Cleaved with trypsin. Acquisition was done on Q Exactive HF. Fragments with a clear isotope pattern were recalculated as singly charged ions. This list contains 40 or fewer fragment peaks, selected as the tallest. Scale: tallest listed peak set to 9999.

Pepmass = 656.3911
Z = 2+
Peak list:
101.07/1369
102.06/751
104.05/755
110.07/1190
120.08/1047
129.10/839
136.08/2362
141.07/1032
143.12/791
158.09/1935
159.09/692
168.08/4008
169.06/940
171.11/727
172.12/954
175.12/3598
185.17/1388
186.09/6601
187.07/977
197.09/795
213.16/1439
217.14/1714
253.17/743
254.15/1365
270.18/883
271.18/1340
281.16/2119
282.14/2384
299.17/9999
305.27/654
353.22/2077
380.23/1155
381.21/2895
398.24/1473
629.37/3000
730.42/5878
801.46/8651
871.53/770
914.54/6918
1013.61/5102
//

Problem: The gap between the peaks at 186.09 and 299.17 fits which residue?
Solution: The residue mass of leucine or isoleucine (L/I) is 113.08, which matches the gap of 113.08.

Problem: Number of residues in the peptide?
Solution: Its length is 14 residues.

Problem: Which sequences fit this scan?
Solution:
1) QGIVLATGGGAVLR (0.99)

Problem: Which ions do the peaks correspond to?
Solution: {"175.12": "y1", "629.37": "y7", "730.42": "y8", "801.46": "y9", "914.54": "y10", "1013.61": "y11", "186.09": "b2", "299.17": "b3", "398.24": "b4", "168.08": "b2-H2O", "169.06": "b2-NH3", "281.16": "b3-H2O", "282.14": "b3-NH3", "380.23": "b4-H2O", "381.21": "b4-NH3", "101.07": "a1", "158.09": "a2", "271.18": "a3", "143.12": "internal GI-CO", "171.11": "internal GI", "185.17": "internal IV-CO", "213.16": "internal IV", "270.18": "internal GIV"}

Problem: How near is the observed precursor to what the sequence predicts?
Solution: Calculation gives m/z 656.3908, hence an error of +0.5 ppm.